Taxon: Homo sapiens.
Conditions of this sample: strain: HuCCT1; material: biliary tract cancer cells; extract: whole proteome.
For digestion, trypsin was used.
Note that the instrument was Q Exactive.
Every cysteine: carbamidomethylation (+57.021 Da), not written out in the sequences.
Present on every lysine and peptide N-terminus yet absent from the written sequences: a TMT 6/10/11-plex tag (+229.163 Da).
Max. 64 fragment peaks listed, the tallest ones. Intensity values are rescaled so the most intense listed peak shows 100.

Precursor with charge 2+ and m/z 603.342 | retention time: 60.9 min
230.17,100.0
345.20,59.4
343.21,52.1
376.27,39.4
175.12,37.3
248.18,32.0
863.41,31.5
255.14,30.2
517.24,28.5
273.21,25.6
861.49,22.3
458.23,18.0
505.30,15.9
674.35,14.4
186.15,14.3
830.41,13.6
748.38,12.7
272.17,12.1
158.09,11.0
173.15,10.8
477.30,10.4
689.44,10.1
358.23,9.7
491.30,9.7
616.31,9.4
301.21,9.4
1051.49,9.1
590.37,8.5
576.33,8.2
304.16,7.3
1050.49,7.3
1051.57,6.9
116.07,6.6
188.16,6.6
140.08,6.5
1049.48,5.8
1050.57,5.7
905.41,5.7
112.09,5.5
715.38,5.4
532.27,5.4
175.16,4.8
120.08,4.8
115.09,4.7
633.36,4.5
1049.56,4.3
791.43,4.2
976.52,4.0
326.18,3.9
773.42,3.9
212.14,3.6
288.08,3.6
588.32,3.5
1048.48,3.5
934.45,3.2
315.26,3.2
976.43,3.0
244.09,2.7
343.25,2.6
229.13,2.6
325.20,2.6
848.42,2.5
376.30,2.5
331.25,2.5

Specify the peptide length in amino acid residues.
7 residues long.

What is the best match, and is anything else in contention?
N(deam)GDVVDK 0.98

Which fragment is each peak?
y1 +K 376.27
y2 +D 491.30
y3 +V 590.37
y4 +V 689.44
y6 +GD 861.49
b1 +N(deam) 345.20
b3 +GD 517.24
b4 +V 616.31
b5 +V 715.38
b6 +D 830.41
a4 588.32
cleaved tag 230.17

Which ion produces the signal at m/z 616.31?
Identity of m/z 616.31: b4 - the first 4 residues (NGDV), charge 1+.

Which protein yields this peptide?
Thioredoxin, mitochondrial (TXN2, Q99757), residues 141 to 147.

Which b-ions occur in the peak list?
b1, b3, b4, b5 and b6.